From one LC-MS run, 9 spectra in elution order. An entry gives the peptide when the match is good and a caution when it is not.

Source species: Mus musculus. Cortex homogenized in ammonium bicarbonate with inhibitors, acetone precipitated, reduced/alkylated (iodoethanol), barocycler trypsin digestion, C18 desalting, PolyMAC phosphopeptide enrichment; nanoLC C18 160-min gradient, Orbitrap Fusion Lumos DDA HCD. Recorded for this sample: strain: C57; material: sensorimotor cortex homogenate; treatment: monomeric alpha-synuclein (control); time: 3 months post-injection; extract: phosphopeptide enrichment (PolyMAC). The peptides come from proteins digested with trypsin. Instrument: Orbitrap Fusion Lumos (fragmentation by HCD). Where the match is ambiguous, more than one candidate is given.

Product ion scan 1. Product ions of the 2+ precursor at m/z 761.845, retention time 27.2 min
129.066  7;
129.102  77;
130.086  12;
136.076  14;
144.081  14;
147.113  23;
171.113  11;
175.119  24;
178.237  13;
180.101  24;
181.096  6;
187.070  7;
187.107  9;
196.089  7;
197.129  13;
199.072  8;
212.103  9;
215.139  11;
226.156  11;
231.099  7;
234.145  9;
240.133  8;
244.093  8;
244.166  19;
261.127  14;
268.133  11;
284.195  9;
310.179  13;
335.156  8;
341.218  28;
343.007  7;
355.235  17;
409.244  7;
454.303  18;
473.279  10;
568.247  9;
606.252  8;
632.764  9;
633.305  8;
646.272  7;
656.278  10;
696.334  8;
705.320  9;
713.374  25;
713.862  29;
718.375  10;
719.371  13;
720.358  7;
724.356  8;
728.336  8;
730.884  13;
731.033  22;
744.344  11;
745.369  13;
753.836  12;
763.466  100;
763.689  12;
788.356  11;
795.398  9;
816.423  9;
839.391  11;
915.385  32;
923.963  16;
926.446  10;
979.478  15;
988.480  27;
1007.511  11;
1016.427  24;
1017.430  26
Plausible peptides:
1. AVIAVGS[Phospho]LT[Phospho]C[Carbamidomethyl]FPK 0.75
Assignments: 129.102 is y1-H2O; 130.086 is y1-NH3; 147.113 is y1; 171.113 is b2; 226.156 is y2-H2O; 244.166 is y2; 284.195 is b3; 355.235 is b4; 454.303 is b5

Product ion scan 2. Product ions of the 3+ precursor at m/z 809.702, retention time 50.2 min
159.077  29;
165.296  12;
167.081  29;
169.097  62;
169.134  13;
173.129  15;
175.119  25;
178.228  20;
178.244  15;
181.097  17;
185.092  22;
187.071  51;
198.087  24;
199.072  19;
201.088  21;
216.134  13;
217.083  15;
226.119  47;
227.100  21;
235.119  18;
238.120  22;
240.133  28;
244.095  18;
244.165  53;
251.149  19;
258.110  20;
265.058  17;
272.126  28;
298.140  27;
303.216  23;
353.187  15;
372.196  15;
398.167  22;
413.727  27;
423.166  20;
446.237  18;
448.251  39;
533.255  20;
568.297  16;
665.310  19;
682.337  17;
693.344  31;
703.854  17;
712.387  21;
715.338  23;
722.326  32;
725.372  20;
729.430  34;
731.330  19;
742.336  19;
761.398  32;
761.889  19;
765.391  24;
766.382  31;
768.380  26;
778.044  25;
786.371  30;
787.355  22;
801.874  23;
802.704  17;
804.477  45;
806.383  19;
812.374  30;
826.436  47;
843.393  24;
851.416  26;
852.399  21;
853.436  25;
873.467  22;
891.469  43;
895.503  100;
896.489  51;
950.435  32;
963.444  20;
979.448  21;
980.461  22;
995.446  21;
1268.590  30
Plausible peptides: not identified

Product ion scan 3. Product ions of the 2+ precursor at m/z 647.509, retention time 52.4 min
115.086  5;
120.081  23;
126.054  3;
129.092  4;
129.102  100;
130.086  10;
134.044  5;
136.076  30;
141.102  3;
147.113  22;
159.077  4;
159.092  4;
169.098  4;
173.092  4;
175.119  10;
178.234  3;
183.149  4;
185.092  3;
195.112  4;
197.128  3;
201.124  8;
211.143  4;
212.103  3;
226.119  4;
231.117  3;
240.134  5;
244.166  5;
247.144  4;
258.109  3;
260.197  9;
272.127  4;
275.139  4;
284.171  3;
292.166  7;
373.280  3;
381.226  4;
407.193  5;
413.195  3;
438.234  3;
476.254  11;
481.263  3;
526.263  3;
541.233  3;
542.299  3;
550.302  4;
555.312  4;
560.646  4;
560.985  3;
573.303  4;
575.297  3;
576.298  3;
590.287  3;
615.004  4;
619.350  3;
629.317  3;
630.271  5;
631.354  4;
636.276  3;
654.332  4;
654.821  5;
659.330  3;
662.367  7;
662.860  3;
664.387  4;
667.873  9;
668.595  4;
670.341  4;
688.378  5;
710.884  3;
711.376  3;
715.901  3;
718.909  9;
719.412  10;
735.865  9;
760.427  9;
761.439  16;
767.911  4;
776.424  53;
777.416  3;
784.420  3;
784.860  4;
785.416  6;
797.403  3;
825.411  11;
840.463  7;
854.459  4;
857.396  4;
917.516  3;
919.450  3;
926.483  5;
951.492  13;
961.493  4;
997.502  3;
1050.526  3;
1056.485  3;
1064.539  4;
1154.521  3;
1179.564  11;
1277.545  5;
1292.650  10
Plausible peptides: none found

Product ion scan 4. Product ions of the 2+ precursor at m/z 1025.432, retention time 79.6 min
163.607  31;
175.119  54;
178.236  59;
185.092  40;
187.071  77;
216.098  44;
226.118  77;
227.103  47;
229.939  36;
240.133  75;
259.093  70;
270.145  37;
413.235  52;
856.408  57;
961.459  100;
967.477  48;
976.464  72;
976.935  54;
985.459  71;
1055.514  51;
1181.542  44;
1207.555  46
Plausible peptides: unknown

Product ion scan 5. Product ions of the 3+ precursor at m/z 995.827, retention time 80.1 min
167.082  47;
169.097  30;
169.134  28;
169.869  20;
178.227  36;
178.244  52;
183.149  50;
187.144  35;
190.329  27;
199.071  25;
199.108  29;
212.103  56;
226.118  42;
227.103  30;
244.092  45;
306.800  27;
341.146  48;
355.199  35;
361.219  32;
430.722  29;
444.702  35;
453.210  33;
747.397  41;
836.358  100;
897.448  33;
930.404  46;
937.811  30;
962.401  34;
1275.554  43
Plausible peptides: no reliable match

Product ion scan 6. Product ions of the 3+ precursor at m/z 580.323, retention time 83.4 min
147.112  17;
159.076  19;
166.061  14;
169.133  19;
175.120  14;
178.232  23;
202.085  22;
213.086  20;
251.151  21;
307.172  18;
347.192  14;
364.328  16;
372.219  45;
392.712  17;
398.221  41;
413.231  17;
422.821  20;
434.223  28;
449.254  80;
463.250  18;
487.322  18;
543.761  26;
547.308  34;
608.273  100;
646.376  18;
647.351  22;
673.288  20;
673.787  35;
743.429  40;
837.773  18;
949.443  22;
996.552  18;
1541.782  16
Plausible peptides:
1. VVVESASINPPLSTTPK 0.50
Assignments: 147.112 is y1; 372.219 is y7(2+); 646.376 is y6; 743.429 is y7

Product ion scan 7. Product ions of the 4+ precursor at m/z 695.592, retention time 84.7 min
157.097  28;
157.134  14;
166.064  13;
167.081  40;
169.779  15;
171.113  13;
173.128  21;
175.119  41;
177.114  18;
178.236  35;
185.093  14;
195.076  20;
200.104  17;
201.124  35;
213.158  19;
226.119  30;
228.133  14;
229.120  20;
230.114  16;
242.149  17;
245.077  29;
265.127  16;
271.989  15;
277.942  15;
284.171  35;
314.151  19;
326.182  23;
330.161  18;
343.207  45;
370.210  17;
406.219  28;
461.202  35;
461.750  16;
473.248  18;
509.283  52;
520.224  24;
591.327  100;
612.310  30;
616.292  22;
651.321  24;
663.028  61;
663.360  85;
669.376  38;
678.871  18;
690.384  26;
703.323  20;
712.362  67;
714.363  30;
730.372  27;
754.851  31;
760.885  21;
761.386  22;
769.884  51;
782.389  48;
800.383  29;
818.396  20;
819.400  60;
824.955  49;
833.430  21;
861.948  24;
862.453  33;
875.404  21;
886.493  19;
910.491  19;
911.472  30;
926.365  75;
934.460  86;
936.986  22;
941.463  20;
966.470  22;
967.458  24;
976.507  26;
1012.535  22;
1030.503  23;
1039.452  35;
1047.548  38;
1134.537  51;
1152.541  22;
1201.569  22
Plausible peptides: unassigned

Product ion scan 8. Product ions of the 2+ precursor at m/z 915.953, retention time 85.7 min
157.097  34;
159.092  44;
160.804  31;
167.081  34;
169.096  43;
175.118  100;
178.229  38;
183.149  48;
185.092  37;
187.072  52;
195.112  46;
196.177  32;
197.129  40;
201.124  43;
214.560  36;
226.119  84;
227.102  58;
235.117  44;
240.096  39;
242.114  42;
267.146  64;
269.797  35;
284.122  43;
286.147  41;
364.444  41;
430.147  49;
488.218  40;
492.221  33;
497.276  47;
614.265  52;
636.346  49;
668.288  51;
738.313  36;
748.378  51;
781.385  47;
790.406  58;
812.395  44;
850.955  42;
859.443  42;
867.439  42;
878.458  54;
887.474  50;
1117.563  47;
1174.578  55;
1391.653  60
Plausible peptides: none found

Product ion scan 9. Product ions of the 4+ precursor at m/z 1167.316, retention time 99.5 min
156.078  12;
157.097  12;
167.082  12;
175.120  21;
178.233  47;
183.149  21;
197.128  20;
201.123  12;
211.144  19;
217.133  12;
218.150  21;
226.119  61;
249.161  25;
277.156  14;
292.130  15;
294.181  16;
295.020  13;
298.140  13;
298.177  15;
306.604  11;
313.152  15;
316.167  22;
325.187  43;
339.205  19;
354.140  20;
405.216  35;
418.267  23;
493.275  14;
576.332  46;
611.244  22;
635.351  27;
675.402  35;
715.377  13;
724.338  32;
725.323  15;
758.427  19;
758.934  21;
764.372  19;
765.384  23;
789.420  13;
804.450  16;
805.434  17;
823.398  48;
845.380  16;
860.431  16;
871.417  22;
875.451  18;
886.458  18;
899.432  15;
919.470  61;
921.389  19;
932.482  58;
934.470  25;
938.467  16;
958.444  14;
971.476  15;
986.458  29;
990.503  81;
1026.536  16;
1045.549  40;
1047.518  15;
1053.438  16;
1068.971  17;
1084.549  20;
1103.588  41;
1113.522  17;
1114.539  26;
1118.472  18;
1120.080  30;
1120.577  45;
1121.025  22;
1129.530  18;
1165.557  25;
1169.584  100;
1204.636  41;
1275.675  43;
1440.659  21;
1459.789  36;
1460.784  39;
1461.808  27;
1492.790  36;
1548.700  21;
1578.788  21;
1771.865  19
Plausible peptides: unknown